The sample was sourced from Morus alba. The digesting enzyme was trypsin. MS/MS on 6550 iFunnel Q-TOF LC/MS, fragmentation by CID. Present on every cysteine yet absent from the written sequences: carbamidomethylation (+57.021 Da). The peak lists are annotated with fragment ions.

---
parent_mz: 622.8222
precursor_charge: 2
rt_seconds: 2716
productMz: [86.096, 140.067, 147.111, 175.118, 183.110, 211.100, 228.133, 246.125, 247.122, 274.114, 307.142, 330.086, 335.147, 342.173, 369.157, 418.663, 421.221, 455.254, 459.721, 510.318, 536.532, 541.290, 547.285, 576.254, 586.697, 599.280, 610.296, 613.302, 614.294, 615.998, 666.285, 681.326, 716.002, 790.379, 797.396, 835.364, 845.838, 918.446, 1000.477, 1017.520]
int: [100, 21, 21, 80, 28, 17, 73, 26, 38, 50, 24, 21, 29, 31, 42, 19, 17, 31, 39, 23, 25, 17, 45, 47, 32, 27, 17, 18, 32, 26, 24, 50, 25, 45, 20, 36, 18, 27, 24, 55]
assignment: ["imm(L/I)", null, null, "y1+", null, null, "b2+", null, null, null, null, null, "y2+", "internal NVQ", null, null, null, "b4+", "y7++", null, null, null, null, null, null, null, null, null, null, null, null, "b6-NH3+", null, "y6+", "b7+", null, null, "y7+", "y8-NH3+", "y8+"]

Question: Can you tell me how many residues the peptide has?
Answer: The peptide has 10 residues.

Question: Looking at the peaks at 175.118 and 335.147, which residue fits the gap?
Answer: The gap equals 160.029 and corresponds to cysteine (C) with carbamidomethylation, which has a residue mass of 160.031.

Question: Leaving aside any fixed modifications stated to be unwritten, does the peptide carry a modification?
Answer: None.

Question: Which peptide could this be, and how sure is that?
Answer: LNVQNEVLCR
Chance of being right: 99%

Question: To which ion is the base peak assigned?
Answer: m/z 86.096 is labelled imm(L/I), which refers to the immonium ion of leucine or isoleucine.